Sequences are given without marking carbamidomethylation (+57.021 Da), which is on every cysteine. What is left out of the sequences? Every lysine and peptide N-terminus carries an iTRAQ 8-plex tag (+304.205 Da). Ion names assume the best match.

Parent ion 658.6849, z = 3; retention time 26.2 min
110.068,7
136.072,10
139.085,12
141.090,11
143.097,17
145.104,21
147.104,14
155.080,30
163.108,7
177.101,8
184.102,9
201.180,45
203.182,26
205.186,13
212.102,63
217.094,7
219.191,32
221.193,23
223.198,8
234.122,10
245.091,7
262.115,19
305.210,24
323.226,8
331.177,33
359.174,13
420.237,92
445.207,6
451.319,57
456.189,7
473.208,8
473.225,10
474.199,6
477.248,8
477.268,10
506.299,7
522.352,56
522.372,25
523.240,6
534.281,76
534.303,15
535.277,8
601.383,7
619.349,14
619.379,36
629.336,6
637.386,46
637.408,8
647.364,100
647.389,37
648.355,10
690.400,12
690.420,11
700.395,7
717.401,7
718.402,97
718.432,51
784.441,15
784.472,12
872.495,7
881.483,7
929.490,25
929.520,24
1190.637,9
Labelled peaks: 451.319 y1 +K | 522.352 y2 +A | 637.386 y3 +D | 784.441 y4 +F | 420.237 b1 +N[Deamidated] | 477.268 b2 +G | 534.281 b3 +G | 647.364 b4 +I | 718.402 b5 +A | 872.495 b7 +PG | 929.490 b8 +G | 619.379 y3-H2O | 881.483 y5-NH3 | 700.395 b5-H2O | 155.080 internal PG | 212.102 internal PGG | 305.210 cleaved tag
Peptide call: N[Deamidated]GGIAPGGFNFDAK
How sure: high
Not ruled out: none in contention
Molecular formula: C75[13C]14H136N22[15N]2O26
Precursor mass error: -7.0 ppm
Explained intensity: 52%
Bond coverage: 11 of 13
Measured neutral mass: 1973.033 Da

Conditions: The material is from Arachis hypogaea. Recorded for this sample: run type: fraction series; material: shell; extract: high-pH reversed-phase peptide fraction; itraq channels: mixed treatment conditions. Digest: trypsin. Tandem mass spectra were obtained on TripleTOF 5600.